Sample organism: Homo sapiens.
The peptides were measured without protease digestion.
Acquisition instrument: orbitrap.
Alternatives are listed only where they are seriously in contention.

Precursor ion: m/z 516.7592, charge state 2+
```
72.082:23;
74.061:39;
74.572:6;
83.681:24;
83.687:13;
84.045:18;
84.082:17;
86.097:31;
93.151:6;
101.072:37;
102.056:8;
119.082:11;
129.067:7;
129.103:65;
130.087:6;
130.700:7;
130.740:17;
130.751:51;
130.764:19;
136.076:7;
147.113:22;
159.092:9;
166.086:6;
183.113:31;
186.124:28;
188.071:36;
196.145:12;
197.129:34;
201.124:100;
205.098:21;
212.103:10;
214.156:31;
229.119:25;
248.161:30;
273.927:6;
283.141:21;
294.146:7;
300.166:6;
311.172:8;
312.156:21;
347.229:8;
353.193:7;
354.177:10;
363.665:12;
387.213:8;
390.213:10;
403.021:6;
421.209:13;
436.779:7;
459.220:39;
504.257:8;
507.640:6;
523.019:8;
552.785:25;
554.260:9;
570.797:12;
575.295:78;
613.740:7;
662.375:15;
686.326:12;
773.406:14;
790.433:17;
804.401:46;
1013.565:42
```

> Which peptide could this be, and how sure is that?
{"EVTQANGKW": "almost certain"}

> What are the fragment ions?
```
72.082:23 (imm V);
74.061:39 (imm T);
74.572:6 (?);
83.681:24 (?);
83.687:13 (?);
84.045:18 (imm E-H2O);
84.082:17 (imm K-NH3);
86.097:31 (?);
93.151:6 (?);
101.072:37 (imm Q);
102.056:8 (a1);
119.082:11 (?);
129.067:7 (?);
129.103:65 (?);
130.087:6 (?);
130.700:7 (?);
130.740:17 (?);
130.751:51 (?);
130.764:19 (?);
136.076:7 (?);
147.113:22 (?);
159.092:9 (imm W);
166.086:6 (?);
183.113:31 (?);
186.124:28 (?);
188.071:36 (?);
196.145:12 (?);
197.129:34 (?);
201.124:100 (a2);
205.098:21 (y1);
212.103:10 (?);
214.156:31 (?);
229.119:25 (b2);
248.161:30 (?);
273.927:6 (?);
283.141:21 (?);
294.146:7 (?);
300.166:6 (NGK internal);
311.172:8 (?);
312.156:21 (b3-H2O);
347.229:8 (?);
353.193:7 (?);
354.177:10 (?);
363.665:12 (?);
387.213:8 (?);
390.213:10 (y3);
403.021:6 (?);
421.209:13 (?);
436.779:7 (?);
459.220:39 (?);
504.257:8 (y4);
507.640:6 (?);
523.019:8 (?);
552.785:25 (?);
554.260:9 (?);
570.797:12 (?);
575.295:78 (y5);
613.740:7 (?);
662.375:15 (?);
686.326:12 (y6-NH3);
773.406:14 (?);
790.433:17 (?);
804.401:46 (y7);
1013.565:42 (?)
```

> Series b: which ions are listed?
b2.